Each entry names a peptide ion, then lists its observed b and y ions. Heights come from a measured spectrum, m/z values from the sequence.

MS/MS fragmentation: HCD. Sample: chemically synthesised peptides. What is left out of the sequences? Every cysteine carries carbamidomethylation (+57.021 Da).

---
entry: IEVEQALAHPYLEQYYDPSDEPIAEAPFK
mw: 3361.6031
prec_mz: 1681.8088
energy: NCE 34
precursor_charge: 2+
mz: [147.11, 243.13, 294.18, 342.20, 391.23, 462.27, 591.31, 662.35, 670.34, 783.42, 854.46, 872.49, 991.52, 1001.53, 1300.64, 1621.82]
rel_int: [0.23, 0.15, 0.34, 0.09, 1.00, 0.57, 0.12, 0.32, 0.27, 0.12, 0.16, 0.38, 0.33, 0.21, 0.38, 0.12]
assignment: ["y(1)", "b(2)", "y(2)", "b(3)", "y(3)", "y(4)", "y(5)", "y(6)", "b(6)", "b(7)", "b(8)", "y(8)", "b(9)", "y(9)", "y(12)", "b(14)"]

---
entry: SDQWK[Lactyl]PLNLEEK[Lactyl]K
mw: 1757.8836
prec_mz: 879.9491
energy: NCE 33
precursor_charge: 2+
mz: [147.11, 203.07, 331.12, 347.23, 476.27, 517.20, 521.79, 605.31, 621.85, 717.32, 718.40, 832.44, 927.46, 945.53, 1042.58, 1242.69, 1428.77]
rel_int: [0.05, 0.08, 0.26, 0.10, 0.06, 0.15, 0.01, 0.08, 0.02, 0.09, 0.06, 0.10, 0.01, 0.03, 1.00, 0.18, 0.04]
assignment: ["y(1)", "b(2)", "b(3)", "y(2)", "y(3)", "b(4)", "y(8) 2+", "y(4)", "y(9) 2+", "b(5)", "y(5)", "y(6)", "b(7)", "y(7)", "y(8)", "y(9)", "y(10)"]

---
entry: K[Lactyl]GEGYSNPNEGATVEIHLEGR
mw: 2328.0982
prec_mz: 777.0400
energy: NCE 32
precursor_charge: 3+
mz: [175.12, 232.14, 258.14, 306.17, 347.66, 361.18, 362.71, 387.19, 404.68, 427.23, 444.21, 453.20, 474.27, 476.76, 510.23, 527.29, 562.81, 574.75, 591.32, 603.26, 607.27, 611.33, 655.84, 689.30, 694.30, 712.86, 724.41, 761.39, 808.35, 818.41, 853.45, 861.92, 905.40, 943.46, 952.52, 971.97, 1019.44, 1036.49, 1053.57, 1065.00, 1124.61, 1148.49, 1181.63, 1205.51, 1276.54, 1310.67, 1377.59, 1424.71, 1521.77, 1605.70, 1635.81, 1718.79, 1722.84, 1968.93]
rel_int: [0.10, 0.48, 0.66, 0.23, 0.01, 0.36, 0.09, 0.68, 0.01, 0.05, 0.23, 0.03, 0.36, 0.10, 0.03, 0.14, 0.03, 0.08, 0.20, 0.07, 0.13, 0.87, 0.10, 0.05, 0.08, 0.10, 0.48, 1.00, 0.33, 0.13, 0.73, 0.19, 0.04, 0.06, 0.37, 0.13, 0.05, 0.10, 0.51, 0.12, 0.13, 0.03, 0.56, 0.05, 0.03, 0.18, 0.03, 0.08, 0.18, 0.01, 0.01, 0.01, 0.01, 0.01]
assignment: ["y(1)", "y(2)", "b(2)", "y(5) 2+", "b(6) 2+", "y(3)", "y(6) 2+", "b(3)", "b(7) 2+", "y(7) 2+", "b(4)", "b(8) 2+", "y(4)", "y(8) 2+", "b(9) 2+", "y(9) 2+", "y(10) 2+", "b(10) 2+", "y(11) 2+", "b(11) 2+", "b(5)", "y(5)", "y(12) 2+", "b(13) 2+", "b(6)", "y(13) 2+", "y(6)", "y(14) 2+", "b(7)", "y(15) 2+", "y(7)", "y(16) 2+", "b(8)", "y(17) 2+", "y(8)", "y(18) 2+", "b(9)", "y(19) 2+", "y(9)", "y(20) 2+", "y(10)", "b(10)", "y(11)", "b(11)", "b(12)", "y(12)", "b(13)", "y(13)", "y(14)", "b(15)", "y(15)", "b(16)", "y(16)", "b(18)"]

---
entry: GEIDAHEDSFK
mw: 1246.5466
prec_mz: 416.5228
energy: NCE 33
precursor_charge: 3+
mz: [147.11, 187.07, 294.18, 300.16, 381.21, 381.67, 417.19, 474.71, 496.24, 531.25, 625.28, 762.34, 833.38, 948.41]
rel_int: [1.00, 0.45, 0.23, 0.02, 0.34, 0.72, 0.35, 0.46, 0.25, 0.07, 0.57, 0.33, 0.17, 0.28]
assignment: ["y(1)", "b(2)", "y(2)", "b(3)", "y(3)", "y(6) 2+", "y(7) 2+", "y(8) 2+", "y(4)", "y(9) 2+", "y(5)", "y(6)", "y(7)", "y(8)"]